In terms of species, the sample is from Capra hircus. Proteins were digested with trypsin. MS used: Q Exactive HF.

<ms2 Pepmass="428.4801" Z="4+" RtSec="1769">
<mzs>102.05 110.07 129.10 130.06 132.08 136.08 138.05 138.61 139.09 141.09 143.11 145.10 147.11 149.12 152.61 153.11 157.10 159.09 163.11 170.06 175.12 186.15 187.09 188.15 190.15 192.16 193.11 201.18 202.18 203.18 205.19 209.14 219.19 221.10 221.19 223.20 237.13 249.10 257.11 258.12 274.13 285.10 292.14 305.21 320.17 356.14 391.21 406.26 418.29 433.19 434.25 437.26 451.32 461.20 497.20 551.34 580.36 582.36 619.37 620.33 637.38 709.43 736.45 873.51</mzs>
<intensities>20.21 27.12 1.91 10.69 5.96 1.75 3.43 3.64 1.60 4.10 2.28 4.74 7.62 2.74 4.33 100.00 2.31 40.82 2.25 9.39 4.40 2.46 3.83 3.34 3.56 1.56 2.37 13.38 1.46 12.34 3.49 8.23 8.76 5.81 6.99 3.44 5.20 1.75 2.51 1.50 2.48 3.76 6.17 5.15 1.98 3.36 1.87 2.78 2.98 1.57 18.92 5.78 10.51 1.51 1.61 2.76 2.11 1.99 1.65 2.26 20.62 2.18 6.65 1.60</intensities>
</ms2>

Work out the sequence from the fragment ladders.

Precursor m/z 428.4801, charge 4+, neutral mass 1709.891 Da.

The y ions, taken from the C-terminus, build up from water plus a proton (19.018):
y1 451.32: +432.30 = K(+304.21)
y2 580.36: +129.04 = E
y3 637.38: +57.02 = G
y4 736.45: +99.07 = V
y5 873.51: +137.06 = H
Remaining mass between the last y ion and MH+: 837.39 = an unassigned stretch

b series, N-terminal residue first, counted from a proton (1.007):
b1 434.25: +433.24 = E with the terminal +304.21
b2 620.33: +186.08 = W

Given the precursor mass, the b ion at 620.33 and the y ion at 873.51 break bonds that are 218.07 apart: maybe A + M(+15.99), or M + S; order not shown

That gives [iTRAQ8plex]-EW[gap 218.07]HVGEK[iTRAQ8plex]; these steps do not settle the rest.

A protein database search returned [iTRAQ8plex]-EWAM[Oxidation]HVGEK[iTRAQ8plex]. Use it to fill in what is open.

- AM[Oxidation]: calculated 218.073, observed 218.07
The whole peptide comes to 1709.902 Da, against 1709.891 measured.

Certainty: secure
Ion assignments:
y1	451.32
y2	580.36
y3	637.38
y4	736.45
y5	873.51
y5^2	437.26
b1	434.25
b2	620.33
y3-18	619.37
a1	406.26
imm(E)	102.05
imm(H)	110.07
imm(W)	159.09